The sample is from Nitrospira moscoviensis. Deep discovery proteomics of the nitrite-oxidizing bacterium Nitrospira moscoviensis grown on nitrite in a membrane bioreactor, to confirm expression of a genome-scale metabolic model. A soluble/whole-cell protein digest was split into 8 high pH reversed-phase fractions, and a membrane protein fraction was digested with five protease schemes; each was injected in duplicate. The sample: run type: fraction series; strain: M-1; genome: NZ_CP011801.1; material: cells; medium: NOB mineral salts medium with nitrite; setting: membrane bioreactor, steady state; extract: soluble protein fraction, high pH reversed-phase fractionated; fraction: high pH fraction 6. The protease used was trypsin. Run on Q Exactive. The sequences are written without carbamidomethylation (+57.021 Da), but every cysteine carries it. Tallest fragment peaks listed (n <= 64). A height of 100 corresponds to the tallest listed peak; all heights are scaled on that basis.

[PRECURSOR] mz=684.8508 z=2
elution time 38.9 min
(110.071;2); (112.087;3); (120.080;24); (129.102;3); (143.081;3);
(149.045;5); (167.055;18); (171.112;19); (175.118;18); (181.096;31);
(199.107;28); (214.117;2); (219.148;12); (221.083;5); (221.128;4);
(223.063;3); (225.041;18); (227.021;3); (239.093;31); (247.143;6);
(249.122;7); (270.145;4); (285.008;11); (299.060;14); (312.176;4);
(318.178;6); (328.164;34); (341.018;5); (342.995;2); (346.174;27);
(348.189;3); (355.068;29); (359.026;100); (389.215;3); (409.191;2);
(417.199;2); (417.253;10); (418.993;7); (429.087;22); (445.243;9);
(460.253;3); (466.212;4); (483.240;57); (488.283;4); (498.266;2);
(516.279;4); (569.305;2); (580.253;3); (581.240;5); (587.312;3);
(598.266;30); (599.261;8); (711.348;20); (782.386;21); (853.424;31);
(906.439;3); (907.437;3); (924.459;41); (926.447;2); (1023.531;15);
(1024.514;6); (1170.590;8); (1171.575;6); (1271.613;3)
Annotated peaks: y1 (175.12) | y7 (853.42) | y8 (924.46) | b3 (348.19) | b4 (445.24) | b5 (516.28) | y8-H2O (906.44) | y8-NH3 (907.44) | b5-H2O (498.27) | a5 (488.28) | immonium R-NH3 (112.09) | immonium F (120.08)
Sequence: LAYPAVDFSVMR, high, 90%
Modifications: none
Bond coverage: 4 of 11
Organism: Nitrospira moscoviensis
Observed mass: 1367.687 Da
Order taken from the database: L1-Y3, V6-M11